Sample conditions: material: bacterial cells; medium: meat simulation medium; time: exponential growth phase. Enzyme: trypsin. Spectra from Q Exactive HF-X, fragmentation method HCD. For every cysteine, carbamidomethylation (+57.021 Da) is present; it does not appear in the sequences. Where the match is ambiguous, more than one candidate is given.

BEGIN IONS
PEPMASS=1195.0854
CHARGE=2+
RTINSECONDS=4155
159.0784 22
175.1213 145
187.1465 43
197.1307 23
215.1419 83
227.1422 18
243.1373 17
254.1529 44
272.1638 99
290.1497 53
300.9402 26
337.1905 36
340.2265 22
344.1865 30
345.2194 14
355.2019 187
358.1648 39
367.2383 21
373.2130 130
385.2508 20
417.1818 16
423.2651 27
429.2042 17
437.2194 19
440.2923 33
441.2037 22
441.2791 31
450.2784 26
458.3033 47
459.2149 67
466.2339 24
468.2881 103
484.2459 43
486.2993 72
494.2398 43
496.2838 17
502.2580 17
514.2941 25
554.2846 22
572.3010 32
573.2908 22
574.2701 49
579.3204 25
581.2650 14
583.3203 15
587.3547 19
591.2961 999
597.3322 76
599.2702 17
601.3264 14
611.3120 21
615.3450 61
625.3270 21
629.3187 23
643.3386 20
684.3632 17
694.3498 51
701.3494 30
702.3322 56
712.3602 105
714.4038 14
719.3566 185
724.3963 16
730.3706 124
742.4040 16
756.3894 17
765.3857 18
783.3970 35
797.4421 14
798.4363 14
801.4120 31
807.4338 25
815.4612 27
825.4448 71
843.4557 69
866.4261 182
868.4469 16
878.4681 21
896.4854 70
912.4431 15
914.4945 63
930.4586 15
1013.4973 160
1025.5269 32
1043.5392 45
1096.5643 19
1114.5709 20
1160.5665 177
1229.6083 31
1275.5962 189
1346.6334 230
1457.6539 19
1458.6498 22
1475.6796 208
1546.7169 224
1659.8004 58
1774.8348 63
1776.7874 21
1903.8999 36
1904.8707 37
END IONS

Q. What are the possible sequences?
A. TGLTLEDLAEADFFFQPGFDR
Confidence in the match: very high
Runners-up: none

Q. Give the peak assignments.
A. b(2)+ = 159.0784, y(1)+ = 175.1213, int LT-CO = 187.1465, int LT-H2O = 197.1307, int LT = 215.1419, int LE = 243.1373, b(3)-H2O+ = 254.1529, b(3)+ = 272.1638, y(2)+ = 290.1497, int TLE = 344.1865, a(4)+ = 345.2194, b(4)-H2O+ = 355.2019, int LED = 358.1648, b(4)+ = 373.2130, int GLTL = 385.2508, int PGFD = 417.1818, int EDLA = 429.2042, y(3)+ = 437.2194, a(5)+ = 458.3033, int TLED = 459.2149, b(5)-H2O+ = 468.2881, b(5)+ = 486.2993, y(4)+ = 494.2398, y(5)-H2O+ = 573.2908, y(5)-NH3+ = 574.2701, y(5)+ = 591.2961, b(6)-H2O+ = 597.3322, b(6)+ = 615.3450, y(6)-H2O+ = 701.3494, y(6)-NH3+ = 702.3322, b(7)-H2O+ = 712.3602, y(6)+ = 719.3566, b(7)+ = 730.3706, a(8)+ = 815.4612, b(8)-H2O+ = 825.4448, b(8)+ = 843.4557, y(7)+ = 866.4261, b(9)-H2O+ = 896.4854, b(9)+ = 914.4945, y(8)+ = 1013.4973, b(10)-H2O+ = 1025.5269, b(10)+ = 1043.5392, b(11)-H2O+ = 1096.5643, b(11)+ = 1114.5709, y(9)+ = 1160.5665, b(12)+ = 1229.6083, y(10)+ = 1275.5962, y(11)+ = 1346.6334, y(12)-NH3+ = 1458.6498, y(12)+ = 1475.6796, y(13)+ = 1546.7169, y(14)+ = 1659.8004, y(15)+ = 1774.8348

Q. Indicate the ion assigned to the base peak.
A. m/z 591.2961 is labelled y(5)+, which refers to the last 5 residues (PGFDR), charge 1+.